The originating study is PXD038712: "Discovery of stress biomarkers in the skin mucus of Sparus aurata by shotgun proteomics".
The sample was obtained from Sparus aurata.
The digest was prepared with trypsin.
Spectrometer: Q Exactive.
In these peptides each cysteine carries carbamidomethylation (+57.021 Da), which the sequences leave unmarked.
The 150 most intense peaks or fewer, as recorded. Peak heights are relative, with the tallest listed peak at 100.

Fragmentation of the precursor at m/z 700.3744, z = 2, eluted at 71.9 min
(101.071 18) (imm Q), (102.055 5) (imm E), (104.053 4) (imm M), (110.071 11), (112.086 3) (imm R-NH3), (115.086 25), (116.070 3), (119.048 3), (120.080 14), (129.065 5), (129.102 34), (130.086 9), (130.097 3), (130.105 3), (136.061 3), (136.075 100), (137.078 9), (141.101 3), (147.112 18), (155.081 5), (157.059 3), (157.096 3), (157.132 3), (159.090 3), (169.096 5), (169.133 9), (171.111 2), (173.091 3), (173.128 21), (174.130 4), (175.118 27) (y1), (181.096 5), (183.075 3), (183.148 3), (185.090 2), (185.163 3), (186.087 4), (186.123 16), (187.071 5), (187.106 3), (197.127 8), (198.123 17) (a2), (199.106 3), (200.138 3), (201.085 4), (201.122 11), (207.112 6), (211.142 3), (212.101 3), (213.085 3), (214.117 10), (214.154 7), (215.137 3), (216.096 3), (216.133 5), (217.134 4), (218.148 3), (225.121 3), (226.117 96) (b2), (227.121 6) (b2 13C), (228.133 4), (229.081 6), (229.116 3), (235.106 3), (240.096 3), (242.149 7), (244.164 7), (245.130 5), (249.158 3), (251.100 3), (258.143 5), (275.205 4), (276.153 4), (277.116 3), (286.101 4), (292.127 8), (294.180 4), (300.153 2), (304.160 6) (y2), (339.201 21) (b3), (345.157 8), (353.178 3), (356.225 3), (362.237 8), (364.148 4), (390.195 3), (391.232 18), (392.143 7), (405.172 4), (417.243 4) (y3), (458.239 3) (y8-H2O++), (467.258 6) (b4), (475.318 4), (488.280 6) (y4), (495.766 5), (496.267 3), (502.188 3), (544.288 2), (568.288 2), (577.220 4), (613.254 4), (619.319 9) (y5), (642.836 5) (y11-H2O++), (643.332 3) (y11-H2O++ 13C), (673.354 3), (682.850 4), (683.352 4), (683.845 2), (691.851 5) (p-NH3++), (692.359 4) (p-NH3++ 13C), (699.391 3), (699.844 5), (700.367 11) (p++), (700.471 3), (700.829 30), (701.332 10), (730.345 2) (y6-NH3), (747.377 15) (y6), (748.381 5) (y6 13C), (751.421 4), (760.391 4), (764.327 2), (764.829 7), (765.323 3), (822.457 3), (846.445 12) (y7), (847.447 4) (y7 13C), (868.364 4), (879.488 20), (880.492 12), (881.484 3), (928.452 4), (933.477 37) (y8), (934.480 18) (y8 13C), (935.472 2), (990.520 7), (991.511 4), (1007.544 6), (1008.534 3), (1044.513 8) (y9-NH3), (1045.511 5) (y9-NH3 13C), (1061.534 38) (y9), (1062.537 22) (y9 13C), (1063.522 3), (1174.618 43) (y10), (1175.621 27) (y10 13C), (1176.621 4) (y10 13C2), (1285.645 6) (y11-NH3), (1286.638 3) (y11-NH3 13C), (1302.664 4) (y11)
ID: PQIQSVQMAIER
P(correct): 0.99
Other contenders: nothing close
Formula: C59H102N18O19S
Explained intensity: 41%
From protein: NHP2-like protein 1 (SNU13, A0A671TVU0)
Location: 114-125
Precursor neutral mass: 1398.734 Da